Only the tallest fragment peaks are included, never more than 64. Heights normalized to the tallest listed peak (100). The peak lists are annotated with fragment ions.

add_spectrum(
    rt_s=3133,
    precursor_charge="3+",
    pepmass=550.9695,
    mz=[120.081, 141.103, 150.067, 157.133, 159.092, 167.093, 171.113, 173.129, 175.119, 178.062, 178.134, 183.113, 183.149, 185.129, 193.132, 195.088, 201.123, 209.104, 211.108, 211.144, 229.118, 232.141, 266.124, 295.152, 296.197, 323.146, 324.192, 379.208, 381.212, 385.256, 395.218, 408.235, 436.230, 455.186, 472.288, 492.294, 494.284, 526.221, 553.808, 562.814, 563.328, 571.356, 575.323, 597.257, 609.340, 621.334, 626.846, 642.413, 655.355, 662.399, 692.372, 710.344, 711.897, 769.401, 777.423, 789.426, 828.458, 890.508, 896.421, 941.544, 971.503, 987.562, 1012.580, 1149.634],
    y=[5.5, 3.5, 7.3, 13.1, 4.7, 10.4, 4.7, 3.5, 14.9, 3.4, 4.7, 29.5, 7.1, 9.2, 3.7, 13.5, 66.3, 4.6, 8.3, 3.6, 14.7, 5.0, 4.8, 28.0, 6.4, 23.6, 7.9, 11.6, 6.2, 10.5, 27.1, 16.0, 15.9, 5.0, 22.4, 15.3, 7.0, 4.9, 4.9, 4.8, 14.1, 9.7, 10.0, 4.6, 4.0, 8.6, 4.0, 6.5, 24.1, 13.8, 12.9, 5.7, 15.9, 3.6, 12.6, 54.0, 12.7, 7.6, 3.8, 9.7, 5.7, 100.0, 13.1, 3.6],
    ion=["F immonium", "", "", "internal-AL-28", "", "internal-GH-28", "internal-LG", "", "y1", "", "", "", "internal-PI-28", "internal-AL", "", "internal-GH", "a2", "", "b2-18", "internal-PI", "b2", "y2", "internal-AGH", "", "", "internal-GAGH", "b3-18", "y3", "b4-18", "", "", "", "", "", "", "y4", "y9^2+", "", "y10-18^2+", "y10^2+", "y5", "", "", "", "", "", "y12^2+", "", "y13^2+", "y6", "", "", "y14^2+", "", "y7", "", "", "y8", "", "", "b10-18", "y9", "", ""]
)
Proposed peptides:
1) EVLGAGHPIDVALFGR - 0.99
PTMs: none
Formula: C75H119N21O21
Precursor mass error: -1.4 ppm
Share of listed intensity explained: 56%
Bond coverage: 13 of 15
Protein's organism: Frankia alni
Precursor neutral mass: 1649.887 Da

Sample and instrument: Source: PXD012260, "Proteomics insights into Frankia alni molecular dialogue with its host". The sample material stems from Frankia alni ACN14a. Experimental condition: strain: ACN14a. The protease here was trypsin. The peptides were measured on Q Exactive.